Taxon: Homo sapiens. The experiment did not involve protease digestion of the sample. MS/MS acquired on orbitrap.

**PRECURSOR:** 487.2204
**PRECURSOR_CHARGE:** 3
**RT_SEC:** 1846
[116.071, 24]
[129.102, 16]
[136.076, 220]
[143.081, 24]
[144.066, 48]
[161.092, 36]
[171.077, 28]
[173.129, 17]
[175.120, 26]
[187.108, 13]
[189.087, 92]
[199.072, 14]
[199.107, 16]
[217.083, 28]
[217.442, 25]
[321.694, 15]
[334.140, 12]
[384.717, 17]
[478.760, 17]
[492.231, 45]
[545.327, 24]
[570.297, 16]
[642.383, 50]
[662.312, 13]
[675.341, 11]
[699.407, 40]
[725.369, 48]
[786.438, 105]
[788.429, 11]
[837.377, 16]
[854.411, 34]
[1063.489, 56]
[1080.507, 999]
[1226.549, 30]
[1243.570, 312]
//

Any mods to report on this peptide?
No, nothing to report.

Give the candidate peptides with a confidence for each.
DTYPEESRSYGR (confidence 0.99)

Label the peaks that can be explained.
{"136.08": "imm Y", "175.12": "y1", "189.09": "a2", "199.07": "b2-H2O", "217.08": "b2", "492.23": "y8^2", "725.37": "y6", "854.41": "y7", "1063.49": "y9-NH3", "1080.51": "y9", "1226.55": "y10-NH3", "1243.57": "y10"}

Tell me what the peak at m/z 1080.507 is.
The m/z 1080.507 peak is y9, meaning the last 9 residues (PEESRSYGR), charge 1+.

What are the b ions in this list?
b2.